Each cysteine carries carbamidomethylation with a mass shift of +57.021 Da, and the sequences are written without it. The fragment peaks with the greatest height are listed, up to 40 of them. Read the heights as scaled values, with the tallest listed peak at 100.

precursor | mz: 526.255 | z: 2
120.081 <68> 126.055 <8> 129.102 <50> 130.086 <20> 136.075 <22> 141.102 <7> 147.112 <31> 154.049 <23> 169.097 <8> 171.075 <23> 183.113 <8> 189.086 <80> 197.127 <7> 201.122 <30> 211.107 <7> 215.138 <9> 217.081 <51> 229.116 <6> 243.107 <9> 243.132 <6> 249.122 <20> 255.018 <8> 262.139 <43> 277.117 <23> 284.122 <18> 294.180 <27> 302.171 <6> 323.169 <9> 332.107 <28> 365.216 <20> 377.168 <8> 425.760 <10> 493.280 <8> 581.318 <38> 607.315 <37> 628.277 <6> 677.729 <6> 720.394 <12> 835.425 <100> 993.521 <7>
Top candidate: SEDLNQAFK
Confidence in the match: 0.99
Calculated mass: 1050.4982 Da; Explained intensity: 63%; Backbone bonds with an ion: 7 of 8; Observed mass: 1050.495 Da
Matched peaks:
147.112: y1
294.180: y2
365.216: y3
493.280: y4
607.315: y5
720.394: y6
835.425: y7
217.081: b2
332.107: b3
129.102: y1-H2O
130.086: y1-NH3
189.086: a2
201.122: internal DL-CO
229.116: internal DL
243.107: internal NQ
120.081: F immonium

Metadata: The sample material stems from Homo sapiens. Tandem mass spectra were obtained by HCD.